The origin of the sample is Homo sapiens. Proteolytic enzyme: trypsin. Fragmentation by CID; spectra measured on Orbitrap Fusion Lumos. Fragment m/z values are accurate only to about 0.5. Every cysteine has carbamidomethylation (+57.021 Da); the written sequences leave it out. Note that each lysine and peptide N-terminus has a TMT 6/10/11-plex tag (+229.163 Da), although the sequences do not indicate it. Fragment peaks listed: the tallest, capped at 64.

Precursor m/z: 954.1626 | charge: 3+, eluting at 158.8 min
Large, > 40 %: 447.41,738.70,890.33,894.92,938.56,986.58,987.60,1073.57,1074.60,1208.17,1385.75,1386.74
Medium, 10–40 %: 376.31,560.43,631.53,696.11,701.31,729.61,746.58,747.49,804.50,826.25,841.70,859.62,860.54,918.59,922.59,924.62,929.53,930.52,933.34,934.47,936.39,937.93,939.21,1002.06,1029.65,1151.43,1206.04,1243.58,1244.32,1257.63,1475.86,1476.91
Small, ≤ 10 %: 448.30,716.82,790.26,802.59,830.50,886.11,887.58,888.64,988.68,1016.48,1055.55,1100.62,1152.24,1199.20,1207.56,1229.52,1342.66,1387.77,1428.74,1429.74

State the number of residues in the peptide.
Residue count: 23.

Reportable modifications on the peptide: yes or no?
Yes: oxidation on M14.

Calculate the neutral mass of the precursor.
Result 2859.466 Da; calc: (m/z − 1.00728) × 3.

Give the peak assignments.
376.31 y1 +K, 447.41 y2 +A, 560.43 y3 +I, 631.53 y4 +A, 746.58 y5 +D, 859.62 y6 +L, 1029.65 y8 +GI, 1475.86 y12, 738.70 y12^2+, 802.59 y13^2+ +Q, 894.92 y15^2+ +PS, 937.93 y16^2+ +S, 1016.48 y18^2+ +GV, 701.31 b4, 830.50 b5 +E, 887.58 b6 +G, 986.58 b7 +V, 1073.57 b8 +S, 1257.63 b10 +PS, 1385.75 b11 +Q, 1151.43 b20^2+, 1207.56 b21^2+ +I, 1243.58 b22^2+ +A, 1055.55 b8-18, 448.30 y2 M+1, 747.49 y5 M+1, 860.54 y6 M+1, 1074.60 b8 M+1, 1386.74 b11 M+1

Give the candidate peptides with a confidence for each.
NEVEEGVSPSQPSM(ox)DGILDAIAK (0.99)

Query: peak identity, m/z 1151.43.
The peak at m/z 1151.43 is the ion b20^2+, which here means the first 20 residues (NEVEEGVSPSQPSMDGILDA), charge 2+.